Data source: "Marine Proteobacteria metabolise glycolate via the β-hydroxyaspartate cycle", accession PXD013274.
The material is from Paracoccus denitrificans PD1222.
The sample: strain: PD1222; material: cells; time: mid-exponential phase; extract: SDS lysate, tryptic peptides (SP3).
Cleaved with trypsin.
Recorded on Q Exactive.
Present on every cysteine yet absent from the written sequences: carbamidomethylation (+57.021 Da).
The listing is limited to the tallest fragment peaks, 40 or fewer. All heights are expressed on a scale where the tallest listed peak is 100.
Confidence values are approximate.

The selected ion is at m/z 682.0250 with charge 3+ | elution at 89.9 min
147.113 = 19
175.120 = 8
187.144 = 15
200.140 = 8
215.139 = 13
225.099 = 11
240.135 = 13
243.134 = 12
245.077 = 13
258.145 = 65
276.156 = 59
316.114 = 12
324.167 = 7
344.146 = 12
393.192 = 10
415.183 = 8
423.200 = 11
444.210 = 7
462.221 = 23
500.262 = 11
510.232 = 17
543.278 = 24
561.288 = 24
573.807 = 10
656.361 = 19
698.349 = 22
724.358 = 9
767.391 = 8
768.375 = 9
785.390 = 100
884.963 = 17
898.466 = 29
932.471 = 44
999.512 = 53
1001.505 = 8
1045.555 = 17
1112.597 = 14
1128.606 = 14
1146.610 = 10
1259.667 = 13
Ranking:
  KADEVLEFLTISHVADEK: very strong
Precursor error: +0.4 ppm | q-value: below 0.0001 | Protein: Amino acid/amide ABC transporter ATP-binding protein 1, HAAT family (Pden_3931, A1B903) | Protein positions: 138-155 | Organism: Paracoccus denitrificans | Order not shown by the fragments: K1-A2, D3-E4, E7-F8, A15-D16
Interpreted peaks:
147.113: y1
187.144: LT-CO internal
200.140: b2
215.139: LT internal
225.099: SH internal
243.134: LE internal
245.077: DE internal
258.145: y2-H2O
276.156: y2
316.114: ADE internal
324.167: SHV internal
344.146: DEV internal
393.192: y7++
415.183: ADEV internal
423.200: HVAD internal
444.210: b4
462.221: y4
500.262: y9++
543.278: b5
561.288: y5
573.807: b10++
656.361: b6
698.349: y6
767.391: b7-H2O
768.375: b7-NH3
884.963: b16++
898.466: y8
932.471: b8
999.512: y9
1045.555: b9
1112.597: y10
1128.606: b10-H2O
1146.610: b10